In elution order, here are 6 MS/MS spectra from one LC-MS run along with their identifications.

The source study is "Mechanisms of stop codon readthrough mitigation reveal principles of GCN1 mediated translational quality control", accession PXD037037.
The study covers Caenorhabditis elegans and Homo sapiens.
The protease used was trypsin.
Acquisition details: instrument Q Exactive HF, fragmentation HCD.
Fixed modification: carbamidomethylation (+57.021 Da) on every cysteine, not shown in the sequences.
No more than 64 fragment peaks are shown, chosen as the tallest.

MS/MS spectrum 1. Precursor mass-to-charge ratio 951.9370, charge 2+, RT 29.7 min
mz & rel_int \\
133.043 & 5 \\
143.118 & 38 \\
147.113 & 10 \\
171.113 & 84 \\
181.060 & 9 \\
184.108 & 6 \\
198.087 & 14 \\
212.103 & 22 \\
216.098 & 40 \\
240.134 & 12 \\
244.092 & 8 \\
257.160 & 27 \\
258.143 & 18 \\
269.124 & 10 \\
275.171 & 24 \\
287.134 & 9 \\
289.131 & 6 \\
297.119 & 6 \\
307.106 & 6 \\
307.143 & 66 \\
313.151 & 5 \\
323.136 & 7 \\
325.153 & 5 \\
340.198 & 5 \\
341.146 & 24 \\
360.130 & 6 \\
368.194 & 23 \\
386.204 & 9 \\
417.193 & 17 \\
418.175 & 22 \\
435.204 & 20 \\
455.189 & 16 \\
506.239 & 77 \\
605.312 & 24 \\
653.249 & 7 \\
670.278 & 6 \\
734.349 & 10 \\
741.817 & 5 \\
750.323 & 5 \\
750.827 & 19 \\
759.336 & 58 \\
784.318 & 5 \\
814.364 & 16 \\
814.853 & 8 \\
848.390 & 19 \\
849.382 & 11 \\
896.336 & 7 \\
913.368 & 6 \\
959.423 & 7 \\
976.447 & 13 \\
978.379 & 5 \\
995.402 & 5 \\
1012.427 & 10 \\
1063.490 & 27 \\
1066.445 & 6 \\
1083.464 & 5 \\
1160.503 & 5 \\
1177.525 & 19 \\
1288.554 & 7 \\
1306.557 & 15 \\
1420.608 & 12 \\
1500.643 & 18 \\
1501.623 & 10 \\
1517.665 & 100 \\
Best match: VASQPNENSQNEVAQCK - 99%
Elemental formula: C75H123N25O31S
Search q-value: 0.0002
Assigned peaks:
- y1+, 147.113
- y2+, 307.143
- y3+, 435.204
- y4+, 506.239
- y5+, 605.312
- y6+, 734.349
- y7+, 848.390
- y8+, 976.447
- y9+, 1063.490
- y10+, 1177.525
- y11+, 1306.557
- y12+, 1420.608
- y13+, 1517.665
- y13++, 759.336
- b2+, 171.113
- b3+, 258.143
- b4+, 386.204
- y2-H2O+, 289.131
- y3-H2O+, 417.193
- y3-NH3+, 418.175
- y8-NH3+, 959.423
- y10-NH3+, 1160.503
- y11-H2O+, 1288.554
- y13-NH3+, 1500.643
- y13-H2O++, 750.323
- y13-NH3++, 750.827
- y14-H2O++, 814.364
- y14-NH3++, 814.853
- b3-H2O+, 240.134
- b4-H2O+, 368.194
- a2+, 143.118
- internal PN-CO, 184.108
- internal SQ-H2O, 198.087
- internal PN, 212.103
- internal SQ, 216.098
- internal NE, 244.092
- internal ASQ-H2O, 269.124
- internal ASQ, 287.134
- internal SQP, 313.151
- internal PNE-H2O, 323.136
- internal PNE, 341.146
- internal PNEN, 455.189
- internal PNENSQ, 670.278
- imm. C(cam), 133.043

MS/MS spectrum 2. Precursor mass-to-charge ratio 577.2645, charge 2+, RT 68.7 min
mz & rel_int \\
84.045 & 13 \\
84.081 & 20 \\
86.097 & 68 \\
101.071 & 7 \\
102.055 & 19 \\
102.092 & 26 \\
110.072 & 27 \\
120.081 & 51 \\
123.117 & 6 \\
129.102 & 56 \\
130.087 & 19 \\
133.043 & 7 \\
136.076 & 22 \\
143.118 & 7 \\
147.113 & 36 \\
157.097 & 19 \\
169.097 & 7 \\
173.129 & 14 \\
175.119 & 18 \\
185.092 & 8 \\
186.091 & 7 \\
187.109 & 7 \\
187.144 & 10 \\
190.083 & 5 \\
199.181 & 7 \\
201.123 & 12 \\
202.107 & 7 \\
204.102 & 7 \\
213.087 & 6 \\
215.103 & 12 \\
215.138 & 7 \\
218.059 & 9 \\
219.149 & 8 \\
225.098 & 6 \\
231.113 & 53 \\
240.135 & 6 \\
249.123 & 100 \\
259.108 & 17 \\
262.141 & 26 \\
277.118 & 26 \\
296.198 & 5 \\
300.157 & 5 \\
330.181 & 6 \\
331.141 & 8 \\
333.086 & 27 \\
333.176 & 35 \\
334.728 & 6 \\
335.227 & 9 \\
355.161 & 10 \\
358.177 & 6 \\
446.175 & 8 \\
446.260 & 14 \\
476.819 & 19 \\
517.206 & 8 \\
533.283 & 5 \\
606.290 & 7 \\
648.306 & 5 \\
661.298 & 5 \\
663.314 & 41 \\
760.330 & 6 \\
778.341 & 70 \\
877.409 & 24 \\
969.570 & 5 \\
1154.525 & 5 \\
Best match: EFVDGCLADK - 99%
Elemental formula: C49H76N12O18S
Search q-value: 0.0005
Protein match: Neuronal calcium sensor 2 (ncs-2, P36609)
Assigned peaks:
- y1+, 147.113
- y2+, 262.141
- y3+, 333.176
- y4+, 446.260
- y5+, 606.290
- y6+, 663.314
- y7+, 778.341
- y8+, 877.409
- b2+, 277.118
- y1-H2O+, 129.102
- y1-NH3+, 130.087
- y7-H2O+, 760.330
- b2-H2O+, 259.108
- b3-H2O+, 358.177
- a1+, 102.055
- a2+, 249.123
- internal VD-CO, 187.109
- internal VD, 215.103
- internal GC, 218.059
- internal LAD, 300.157
- internal GCL, 331.141
- internal DGC, 333.086
- imm. E-H2O, 84.045
- imm. K-NH3, 84.081
- imm. L/I, 86.097
- imm. F, 120.081
- imm. C(cam), 133.043

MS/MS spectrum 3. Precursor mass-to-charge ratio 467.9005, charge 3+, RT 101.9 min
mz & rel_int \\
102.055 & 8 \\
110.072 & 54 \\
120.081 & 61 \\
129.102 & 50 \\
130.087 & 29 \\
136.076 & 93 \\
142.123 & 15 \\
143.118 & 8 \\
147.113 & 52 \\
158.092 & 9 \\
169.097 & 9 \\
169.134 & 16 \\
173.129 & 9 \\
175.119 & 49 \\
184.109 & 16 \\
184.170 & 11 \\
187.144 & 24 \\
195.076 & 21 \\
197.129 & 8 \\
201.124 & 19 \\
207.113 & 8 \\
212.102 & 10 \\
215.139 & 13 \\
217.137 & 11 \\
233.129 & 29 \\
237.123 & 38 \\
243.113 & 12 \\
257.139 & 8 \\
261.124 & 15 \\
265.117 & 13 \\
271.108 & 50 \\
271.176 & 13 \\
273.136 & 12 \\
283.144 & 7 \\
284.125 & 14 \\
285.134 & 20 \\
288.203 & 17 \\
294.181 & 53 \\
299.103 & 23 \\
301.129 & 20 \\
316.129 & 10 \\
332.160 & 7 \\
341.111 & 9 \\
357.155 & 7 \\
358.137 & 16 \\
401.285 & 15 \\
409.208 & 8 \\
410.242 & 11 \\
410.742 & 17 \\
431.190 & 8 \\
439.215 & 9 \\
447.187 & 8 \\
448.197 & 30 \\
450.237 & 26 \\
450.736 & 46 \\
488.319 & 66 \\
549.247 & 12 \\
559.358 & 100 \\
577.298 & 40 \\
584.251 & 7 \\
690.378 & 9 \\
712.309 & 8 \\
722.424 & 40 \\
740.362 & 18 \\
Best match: ITYFHYPADFK - 99%
Elemental formula: C70H92N14O17
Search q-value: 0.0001
Assigned peaks:
- y1+, 147.113
- y2+, 294.181
- y3+, 409.208
- y5+, 577.298
- y6+, 740.362
- y7++, 439.215
- b2+, 215.139
- y1-H2O+, 129.102
- y1-NH3+, 130.087
- b2-H2O+, 197.129
- a2+, 187.144
- internal PAD, 284.125
- internal YPA, 332.160
- internal PADF, 431.190
- internal YPAD, 447.187
- internal YFH, 448.197
- internal TYFH, 549.247
- imm. H, 110.072
- imm. F, 120.081
- imm. Y, 136.076

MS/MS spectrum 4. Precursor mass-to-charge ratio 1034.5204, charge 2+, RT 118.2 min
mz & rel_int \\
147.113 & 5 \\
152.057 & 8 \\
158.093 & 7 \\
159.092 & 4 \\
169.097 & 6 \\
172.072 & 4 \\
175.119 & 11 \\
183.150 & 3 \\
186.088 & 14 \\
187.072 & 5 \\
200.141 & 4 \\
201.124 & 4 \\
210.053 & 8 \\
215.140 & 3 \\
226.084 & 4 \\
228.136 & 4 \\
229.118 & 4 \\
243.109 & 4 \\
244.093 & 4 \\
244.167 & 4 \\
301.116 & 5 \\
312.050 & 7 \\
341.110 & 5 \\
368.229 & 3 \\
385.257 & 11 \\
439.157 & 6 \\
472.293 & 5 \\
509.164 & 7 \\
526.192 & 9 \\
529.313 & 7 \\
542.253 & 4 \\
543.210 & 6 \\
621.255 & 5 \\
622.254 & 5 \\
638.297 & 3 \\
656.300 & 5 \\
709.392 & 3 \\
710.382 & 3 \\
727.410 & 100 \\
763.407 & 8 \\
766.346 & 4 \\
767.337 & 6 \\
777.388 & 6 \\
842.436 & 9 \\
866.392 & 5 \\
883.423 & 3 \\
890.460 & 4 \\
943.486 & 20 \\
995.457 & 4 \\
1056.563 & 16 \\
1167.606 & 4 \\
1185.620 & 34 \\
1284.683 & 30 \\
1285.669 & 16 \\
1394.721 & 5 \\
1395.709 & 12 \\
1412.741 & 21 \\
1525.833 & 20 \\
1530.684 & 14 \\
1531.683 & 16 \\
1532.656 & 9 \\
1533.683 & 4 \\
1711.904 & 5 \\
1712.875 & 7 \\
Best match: NAGNGELQVEITDPTGSPLR - 99%
Elemental formula: C86H142N26O33
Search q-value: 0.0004
Protein match: Calponin-homology (CH) domain-containing protein (fln-2, D0VWL6)
Assigned peaks:
- y1+, 175.119
- y3+, 385.257
- y4+, 472.293
- y5+, 529.313
- y7+, 727.410
- y8+, 842.436
- y9+, 943.486
- y10+, 1056.563
- y11+, 1185.620
- y12+, 1284.683
- y13+, 1412.741
- y14+, 1525.833
- y14++, 763.407
- y16+, 1711.904
- b2+, 186.088
- b3+, 243.109
- b6+, 543.210
- b7+, 656.300
- b9+, 883.423
- y3-NH3+, 368.229
- y7-H2O+, 709.392
- y7-NH3+, 710.382
- y11-H2O+, 1167.606
- y13-H2O+, 1394.721
- y13-NH3+, 1395.709
- b3-NH3+, 226.084
- b6-NH3+, 526.192
- b7-H2O+, 638.297
- b8-H2O+, 766.346
- b8-NH3+, 767.337
- b9-NH3+, 866.392
- b10-NH3+, 995.457
- a2+, 158.093
- internal GN, 172.072
- internal GE, 187.072
- internal QV-CO, 200.141
- internal VE-CO, 201.124
- internal IT, 215.140
- internal QV, 228.136
- internal VE, 229.118
- internal NGE, 301.116

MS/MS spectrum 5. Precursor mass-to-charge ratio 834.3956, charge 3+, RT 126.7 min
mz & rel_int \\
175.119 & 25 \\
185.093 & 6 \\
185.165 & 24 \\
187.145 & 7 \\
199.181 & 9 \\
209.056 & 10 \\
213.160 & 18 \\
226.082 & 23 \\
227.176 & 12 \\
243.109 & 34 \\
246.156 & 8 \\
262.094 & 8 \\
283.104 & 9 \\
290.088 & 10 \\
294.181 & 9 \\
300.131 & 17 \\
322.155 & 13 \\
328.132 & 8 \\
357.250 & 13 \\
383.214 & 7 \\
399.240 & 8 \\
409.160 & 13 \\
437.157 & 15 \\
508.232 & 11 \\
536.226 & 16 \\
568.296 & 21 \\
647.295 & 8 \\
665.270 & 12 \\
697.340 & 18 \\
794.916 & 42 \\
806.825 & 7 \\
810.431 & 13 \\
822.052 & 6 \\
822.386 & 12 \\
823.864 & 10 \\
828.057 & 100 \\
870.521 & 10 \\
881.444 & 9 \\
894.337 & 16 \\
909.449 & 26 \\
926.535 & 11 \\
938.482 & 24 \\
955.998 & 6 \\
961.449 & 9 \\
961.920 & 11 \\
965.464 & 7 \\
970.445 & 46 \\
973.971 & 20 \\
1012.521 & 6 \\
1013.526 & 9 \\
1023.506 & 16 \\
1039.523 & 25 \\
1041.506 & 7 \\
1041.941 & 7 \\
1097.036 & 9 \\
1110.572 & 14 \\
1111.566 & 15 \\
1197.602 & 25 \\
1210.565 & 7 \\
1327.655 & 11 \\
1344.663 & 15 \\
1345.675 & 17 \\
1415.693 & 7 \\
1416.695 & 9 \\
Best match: IVWYPGFNGEQSSLNDREDFK - 90%
Elemental formula: C113H161N29O36
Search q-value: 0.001
Protein match: Uncharacterized protein ZK632.11 (ZK632.11, P34656)
Assigned peaks:
- y2+, 294.181
- y10+, 1210.565
- y17++, 970.445
- b2+, 213.160
- b3+, 399.240
- a2+, 185.165

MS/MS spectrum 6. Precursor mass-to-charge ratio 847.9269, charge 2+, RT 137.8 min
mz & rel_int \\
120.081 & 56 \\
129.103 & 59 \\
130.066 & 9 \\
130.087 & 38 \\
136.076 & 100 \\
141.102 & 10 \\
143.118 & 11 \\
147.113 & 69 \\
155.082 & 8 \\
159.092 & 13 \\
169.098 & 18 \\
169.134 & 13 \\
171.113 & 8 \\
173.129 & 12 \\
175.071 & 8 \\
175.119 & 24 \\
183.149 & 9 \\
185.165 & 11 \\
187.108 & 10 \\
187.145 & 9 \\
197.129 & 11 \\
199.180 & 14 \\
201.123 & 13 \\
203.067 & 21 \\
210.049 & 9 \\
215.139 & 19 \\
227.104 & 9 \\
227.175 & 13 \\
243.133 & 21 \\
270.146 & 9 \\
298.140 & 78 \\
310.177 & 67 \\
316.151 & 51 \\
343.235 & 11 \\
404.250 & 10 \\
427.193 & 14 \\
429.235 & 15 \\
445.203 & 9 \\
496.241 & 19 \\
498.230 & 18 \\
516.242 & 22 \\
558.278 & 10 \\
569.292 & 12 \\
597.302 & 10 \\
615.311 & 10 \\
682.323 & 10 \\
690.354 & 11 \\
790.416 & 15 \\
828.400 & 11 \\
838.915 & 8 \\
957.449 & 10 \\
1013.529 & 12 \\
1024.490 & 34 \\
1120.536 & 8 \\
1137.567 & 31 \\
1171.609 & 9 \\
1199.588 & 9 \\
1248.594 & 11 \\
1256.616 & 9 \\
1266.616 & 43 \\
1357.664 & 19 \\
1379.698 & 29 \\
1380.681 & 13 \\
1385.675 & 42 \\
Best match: DSLLELGREWGEYK - 99%
Elemental formula: C76H115N19O25
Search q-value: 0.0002
Protein match: Branched-chain-amino-acid aminotransferase, cytosolic (bcat-1, P54688)
Assigned peaks:
- y1+, 147.113
- y2+, 310.177
- y4+, 496.241
- y5+, 682.323
- y8+, 1024.490
- y9+, 1137.567
- y9++, 569.292
- y10+, 1266.616
- y11+, 1379.698
- y11++, 690.354
- y13++, 790.416
- b2+, 203.067
- b3+, 316.151
- b4+, 429.235
- b5+, 558.278
- b9+, 1013.529
- b12+, 1385.675
- y1-H2O+, 129.103
- y1-NH3+, 130.087
- y9-NH3+, 1120.536
- y10-H2O+, 1248.594
- b3-H2O+, 298.140
- a2+, 175.071
- prec-H2O++, 838.915
- internal LG-CO, 143.118
- internal LG, 171.113
- internal SL-CO, 173.129
- internal LL-CO, 199.180
- internal SL, 201.123
- internal LE-CO, 215.139
- internal LL, 227.175
- internal LE, 243.133
- imm. Y, 136.076
- imm. W, 159.092